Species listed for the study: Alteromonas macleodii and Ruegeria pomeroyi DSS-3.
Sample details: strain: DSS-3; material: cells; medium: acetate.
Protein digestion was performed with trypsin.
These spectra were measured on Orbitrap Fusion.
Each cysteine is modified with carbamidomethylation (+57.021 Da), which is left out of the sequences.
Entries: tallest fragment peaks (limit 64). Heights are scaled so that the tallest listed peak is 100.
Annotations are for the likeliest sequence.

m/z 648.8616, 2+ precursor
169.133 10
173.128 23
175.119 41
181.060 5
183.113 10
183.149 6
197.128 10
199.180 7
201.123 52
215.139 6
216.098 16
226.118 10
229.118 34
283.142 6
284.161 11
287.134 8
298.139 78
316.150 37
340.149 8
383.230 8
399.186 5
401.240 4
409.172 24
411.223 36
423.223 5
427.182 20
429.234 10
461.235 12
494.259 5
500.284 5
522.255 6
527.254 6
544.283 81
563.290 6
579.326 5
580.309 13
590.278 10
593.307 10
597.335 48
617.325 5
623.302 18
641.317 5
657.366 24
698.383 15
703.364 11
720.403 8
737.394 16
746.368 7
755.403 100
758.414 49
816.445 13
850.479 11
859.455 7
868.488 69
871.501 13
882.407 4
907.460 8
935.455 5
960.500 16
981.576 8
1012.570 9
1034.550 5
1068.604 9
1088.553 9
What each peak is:
175.119	y1 +R
500.284	y4 +PID
597.335	y5 +P
698.383	y6 +T
755.403	y7 +G
868.488	y8 +I
981.576	y9 +I
1068.604	y10 +S
229.118	b2 +DL
316.150	b3 +S
429.234	b4 +I
579.326	y5-18
580.309	y5-17
737.394	y7-18
850.479	y8-18
298.139	b3-18
411.223	b4-18
201.123	a2
401.240	a4
423.223	PPID internal
Top hit: DLSIIGTPPIDR (0.99)
Modified residues: none
Chemical formula: C57H97N15O19
Precursor error: +0.1 ppm
Backbone bonds with an ion: 8 of 11
Protein: Transcription-repair-coupling factor (mfd, Q5LRQ1)
Measured neutral mass: 1295.709 Da
Order not shown by the fragments: D1-L2, P9-D11